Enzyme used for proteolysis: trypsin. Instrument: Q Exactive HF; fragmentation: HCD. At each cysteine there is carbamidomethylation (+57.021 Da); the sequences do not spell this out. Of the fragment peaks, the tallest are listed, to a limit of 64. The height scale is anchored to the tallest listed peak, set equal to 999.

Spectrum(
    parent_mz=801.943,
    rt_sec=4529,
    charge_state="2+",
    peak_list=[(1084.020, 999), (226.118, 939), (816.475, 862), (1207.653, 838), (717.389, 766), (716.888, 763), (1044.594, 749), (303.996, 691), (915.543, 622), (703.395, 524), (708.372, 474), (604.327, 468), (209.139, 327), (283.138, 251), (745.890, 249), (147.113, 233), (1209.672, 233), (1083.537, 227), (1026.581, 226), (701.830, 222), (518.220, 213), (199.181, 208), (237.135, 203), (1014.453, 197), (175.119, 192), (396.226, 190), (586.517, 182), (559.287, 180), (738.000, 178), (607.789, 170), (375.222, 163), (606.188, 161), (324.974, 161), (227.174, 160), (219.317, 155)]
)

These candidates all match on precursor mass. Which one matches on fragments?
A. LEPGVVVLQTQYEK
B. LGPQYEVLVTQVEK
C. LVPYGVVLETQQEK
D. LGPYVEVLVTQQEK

B, i.e. LGPQYEVLVTQVEK. Compare the matched b and y ions: 1 for A, 11 for B, 1 for C and 2 for D.

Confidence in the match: 0.99
Interpreted peaks: 147.113 -> y1; 375.222 -> y3; 604.327 -> y5; 703.395 -> y6; 816.475 -> y7; 915.543 -> y8; 1044.594 -> y9; 1207.653 -> y10; 716.888 -> y12^2; 396.226 -> b4; 559.287 -> b5; 1026.581 -> y9-18; 708.372 -> y12-17^2; 226.118 -> internal PQ; 283.138 -> internal GPQ; 518.220 -> internal PQYE; 717.389 -> y12^2 M+1